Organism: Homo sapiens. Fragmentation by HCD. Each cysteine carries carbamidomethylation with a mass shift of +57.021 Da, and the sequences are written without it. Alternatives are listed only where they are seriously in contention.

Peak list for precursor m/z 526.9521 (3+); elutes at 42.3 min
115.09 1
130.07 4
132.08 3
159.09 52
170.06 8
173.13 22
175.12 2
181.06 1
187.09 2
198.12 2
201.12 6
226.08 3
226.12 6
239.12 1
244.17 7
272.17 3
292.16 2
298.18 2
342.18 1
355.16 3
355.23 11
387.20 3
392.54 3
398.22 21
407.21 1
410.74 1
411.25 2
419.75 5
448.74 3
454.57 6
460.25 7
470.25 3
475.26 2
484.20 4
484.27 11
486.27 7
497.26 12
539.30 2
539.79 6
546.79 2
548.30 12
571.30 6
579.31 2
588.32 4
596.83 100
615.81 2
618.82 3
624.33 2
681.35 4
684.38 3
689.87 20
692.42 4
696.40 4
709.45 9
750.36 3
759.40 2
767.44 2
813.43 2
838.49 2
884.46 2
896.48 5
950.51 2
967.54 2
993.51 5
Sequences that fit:
- SIWPQEEPAIRPR	very high
PTMs: none
Formula: C71H111N21O20
Precursor mass error: +1.9 ppm
Intensity explained: 74%
Backbone bonds with an ion: 8 of 12
Measured neutral mass: 1577.834 Da
Labelled peaks: 175.12 (y1), 272.17 (y2), 709.45 (y6), 355.23 (y6++), 838.49 (y7), 419.75 (y7++), 967.54 (y8), 484.27 (y8++), 548.30 (y9++), 596.83 (y10++), 398.22 (y10+++), 689.87 (y11++), 460.25 (y11+++), 201.12 (b2), 387.20 (b3), 411.25 (y3-NH3), 692.42 (y6-NH3), 410.74 (y7-H2O++), 950.51 (y8-NH3), 475.26 (y8-H2O++), 539.30 (y9-H2O++), 539.79 (y9-NH3++), 588.32 (y10-NH3++), 681.35 (y11-NH3++), 173.13 (a2), 198.12 (PQ-CO internal), 226.12 (PQ internal), 355.16 (PQE internal), 484.20 (PQEE internal), 159.09 (W immonium)